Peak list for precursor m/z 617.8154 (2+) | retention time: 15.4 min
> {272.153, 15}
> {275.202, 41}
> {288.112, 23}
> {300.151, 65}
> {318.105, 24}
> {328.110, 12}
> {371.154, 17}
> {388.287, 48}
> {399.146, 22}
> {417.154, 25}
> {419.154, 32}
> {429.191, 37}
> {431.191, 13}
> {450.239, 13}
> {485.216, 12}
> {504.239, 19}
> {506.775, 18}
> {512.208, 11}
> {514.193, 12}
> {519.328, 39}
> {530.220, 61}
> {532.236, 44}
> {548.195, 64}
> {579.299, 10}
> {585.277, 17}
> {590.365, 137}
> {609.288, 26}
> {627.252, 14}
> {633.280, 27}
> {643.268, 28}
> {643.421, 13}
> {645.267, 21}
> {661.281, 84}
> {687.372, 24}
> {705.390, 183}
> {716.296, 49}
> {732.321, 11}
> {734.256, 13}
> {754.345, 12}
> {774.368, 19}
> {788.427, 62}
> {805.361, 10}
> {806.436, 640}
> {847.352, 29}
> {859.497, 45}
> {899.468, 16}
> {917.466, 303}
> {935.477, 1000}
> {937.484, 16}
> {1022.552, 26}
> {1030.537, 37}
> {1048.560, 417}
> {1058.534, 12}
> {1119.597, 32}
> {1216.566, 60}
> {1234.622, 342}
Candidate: DAIETDAMIKK (99%)
Modified residues: none; Calculated mass: 1233.6275 Da; Intensity explained: 83%; Cleavages seen: 9 of 10; From protein: Replication factor C subunit 1 (RFC1, P35251); Position in protein: 1112-1122; Order taken from the database: none
Ions assigned:
m/z 935.477: y8
m/z 806.436: y7
m/z 1048.560: y9
m/z 1234.622: parent
m/z 917.466: y8-H2O
m/z 705.390: y6
m/z 590.365: y5
m/z 300.151: b3
m/z 788.427: y7-H2O
m/z 716.296: b7
m/z 388.287: y3
m/z 275.202: y2
m/z 519.328: y4
m/z 1030.537: y9-H2O
m/z 429.191: b4
m/z 419.154: internal-TDAM
m/z 1119.597: y10
m/z 847.352: b8
m/z 417.154: internal-ETDA
m/z 687.372: y6-H2O
m/z 318.105: internal-DAM
m/z 288.112: internal-TDA
m/z 645.267: b6
m/z 272.153: a3
m/z 627.252: b6-H2O
m/z 431.191: internal-DAMI

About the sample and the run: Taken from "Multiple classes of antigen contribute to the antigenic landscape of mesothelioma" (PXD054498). The sample is from Homo sapiens. Sample conditions: material: pleural effusion cells; clinical group: epithelioid malignant pleural mesothelioma; extract: HLA class I peptides (W6/32 immunoprecipitation). Undigested sample; no protease applied. Instrument of acquisition: Bruker Daltonics timsTOF series.